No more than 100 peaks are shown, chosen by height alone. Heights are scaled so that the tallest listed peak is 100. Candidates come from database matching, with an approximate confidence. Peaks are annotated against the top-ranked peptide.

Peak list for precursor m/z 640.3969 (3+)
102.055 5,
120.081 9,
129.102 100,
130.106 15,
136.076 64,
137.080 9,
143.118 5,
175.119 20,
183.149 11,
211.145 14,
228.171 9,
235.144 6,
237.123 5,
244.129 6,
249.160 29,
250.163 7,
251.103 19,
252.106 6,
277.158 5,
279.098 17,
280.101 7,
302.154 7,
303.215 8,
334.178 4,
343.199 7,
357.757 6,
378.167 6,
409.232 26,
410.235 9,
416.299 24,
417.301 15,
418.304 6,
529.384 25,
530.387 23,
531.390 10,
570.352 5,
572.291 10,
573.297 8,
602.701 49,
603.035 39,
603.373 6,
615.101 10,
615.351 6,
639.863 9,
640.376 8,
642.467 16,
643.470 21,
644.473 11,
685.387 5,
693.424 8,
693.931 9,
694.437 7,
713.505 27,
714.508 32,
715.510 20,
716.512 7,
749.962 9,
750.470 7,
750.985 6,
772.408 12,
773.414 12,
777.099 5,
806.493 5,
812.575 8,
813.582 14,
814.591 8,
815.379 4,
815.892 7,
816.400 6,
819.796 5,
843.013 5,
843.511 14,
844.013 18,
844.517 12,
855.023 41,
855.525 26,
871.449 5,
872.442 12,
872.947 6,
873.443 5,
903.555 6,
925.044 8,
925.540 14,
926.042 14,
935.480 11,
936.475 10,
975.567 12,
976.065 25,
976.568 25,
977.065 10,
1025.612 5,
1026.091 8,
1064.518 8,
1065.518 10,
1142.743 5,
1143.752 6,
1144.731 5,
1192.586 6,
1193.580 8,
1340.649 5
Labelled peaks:
- y2, 303.22
- y12 2+, 693.42
- y13 2+, 749.96
- y14 2+, 806.49
- y15 2+, 855.02
- y15 3+, 570.35
- y16 2+, 903.56
- y16 3+, 602.70
- b2, 211.15
- y1-H2O, 129.10
- y7-NH3, 871.45
- a2, 183.15
- imm E, 102.06
- y1-H2O iso1, 130.11
- y16 3+ iso1, 603.04
- y16 3+ iso2, 603.37
- y12 2+ iso1, 693.93
- y12 2+ iso2, 694.44
- y13 2+ iso1, 750.47
- y15 2+ iso1, 855.53
Best match: IPPLILGTILDKVNERK - 90%
Mods: none
Formula: C88H155N23O24
Explained intensity: 29%
Cleavages seen: 6 of 16
Protein match: Proteasome-activating nucleotidase (pan, Q6LWR0)
Protein's organism: Methanococcus maripaludis
Stretches of unproven order: L6-E15, R16-K17
Likely also present: VKDYVTYGEIDKDTLVALILKR/4 at m/z 638.87, with y1 175.12, b2 228.17, b3 343.20, y3 416.30, y4 529.38, y5 642.47, y6 713.51, y7 812.58

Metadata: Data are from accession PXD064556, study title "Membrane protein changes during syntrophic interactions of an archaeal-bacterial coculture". The study's record names Nitratidesulfovibrio vulgaris str. Hildenborough and Methanococcus maripaludis S2. Conditions of this sample: treatment: monoculture; material: whole cells; medium: CCMA medium, anaerobic, 37 °C; time: stationary phase. Digest: trypsin. Precursors were fragmented using HCD; instrument: Orbitrap Exploris 480.